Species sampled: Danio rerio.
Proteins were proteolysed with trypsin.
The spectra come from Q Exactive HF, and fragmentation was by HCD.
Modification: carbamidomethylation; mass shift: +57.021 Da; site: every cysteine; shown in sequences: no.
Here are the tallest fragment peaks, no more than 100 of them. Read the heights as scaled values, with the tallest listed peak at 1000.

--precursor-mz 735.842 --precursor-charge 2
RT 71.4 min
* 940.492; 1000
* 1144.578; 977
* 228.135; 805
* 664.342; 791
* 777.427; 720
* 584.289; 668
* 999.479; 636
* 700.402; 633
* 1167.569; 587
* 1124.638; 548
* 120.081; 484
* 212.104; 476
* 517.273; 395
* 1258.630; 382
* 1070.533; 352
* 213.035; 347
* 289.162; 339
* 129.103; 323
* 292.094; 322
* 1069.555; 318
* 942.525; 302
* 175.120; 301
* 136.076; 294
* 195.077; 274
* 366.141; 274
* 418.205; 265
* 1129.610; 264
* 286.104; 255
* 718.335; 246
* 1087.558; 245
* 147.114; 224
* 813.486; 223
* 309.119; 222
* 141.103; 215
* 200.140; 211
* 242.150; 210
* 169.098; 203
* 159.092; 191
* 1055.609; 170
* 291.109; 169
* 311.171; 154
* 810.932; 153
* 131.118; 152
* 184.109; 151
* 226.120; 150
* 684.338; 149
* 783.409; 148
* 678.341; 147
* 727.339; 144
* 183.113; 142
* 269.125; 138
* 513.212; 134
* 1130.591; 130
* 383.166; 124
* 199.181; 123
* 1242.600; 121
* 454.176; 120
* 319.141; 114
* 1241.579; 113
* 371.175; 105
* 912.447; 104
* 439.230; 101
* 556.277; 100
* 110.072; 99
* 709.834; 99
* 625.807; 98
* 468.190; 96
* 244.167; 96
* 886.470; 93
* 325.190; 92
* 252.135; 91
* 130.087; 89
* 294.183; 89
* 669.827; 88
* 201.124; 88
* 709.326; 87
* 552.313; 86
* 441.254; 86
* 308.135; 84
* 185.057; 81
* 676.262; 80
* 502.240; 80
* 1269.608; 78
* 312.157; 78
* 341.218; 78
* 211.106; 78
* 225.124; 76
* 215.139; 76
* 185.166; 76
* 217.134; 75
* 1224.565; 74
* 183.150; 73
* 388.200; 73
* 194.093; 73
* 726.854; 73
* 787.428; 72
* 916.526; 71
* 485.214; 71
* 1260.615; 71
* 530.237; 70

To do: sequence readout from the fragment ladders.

Precursor m/z 735.842, charge 2+, neutral mass 1469.669 Da.

y ladder, read from the C-terminal end, beginning with water plus a proton (19.018):
y1 147.114: +128.096 = K
y2 294.183: +147.069 = F
y3 441.254: +147.071 = F
y4 556.277: +115.023 = D
y5 684.338: +128.061 = Q
y6 783.409: +99.071 = V
y7 912.447: +129.038 = E
y8 999.479: +87.032 = S
y9 1070.533: +71.054 = A
y10 1167.569: +97.036 = P
The gap from the last y ion to the whole peptide (MH+) is 303.11, which corresponds to residues left unassigned

Sequence with mass gaps: [gap 303.11]PASEVQDFFK.

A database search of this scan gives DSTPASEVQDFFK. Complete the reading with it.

The gap of 303.11 is DST, calculated 303.107.
The peptide's calculated mass is 1469.667 Da.

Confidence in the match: almost certain
Peak annotations:
* 147.11 = y1
* 294.18 = y2
* 441.25 = y3
* 556.28 = y4
* 684.34 = y5
* 783.41 = y6
* 912.45 = y7
* 999.48 = y8
* 1070.53 = y9
* 1167.57 = y10
* 584.29 = y10^2+
* 129.10 = y1-H2O
* 130.09 = y1-NH3
* 625.81 = y11-H2O^2+
* 669.83 = y12-NH3^2+
* 185.06 = b2-H2O
* 286.10 = b3-H2O
* 727.34 = parent-NH3^2+
* 120.08 = imm F
Probable second peptide in the scan: NPNGFYLFVEGGR/2 at m/z 735.36, with y1 175.12, b2 212.10, y3 289.16, y4 418.21, y5 517.27, b5 530.24, y6 664.34, y7 777.43, y8 940.49, y9 1087.56, y10 1144.58, y11 1258.63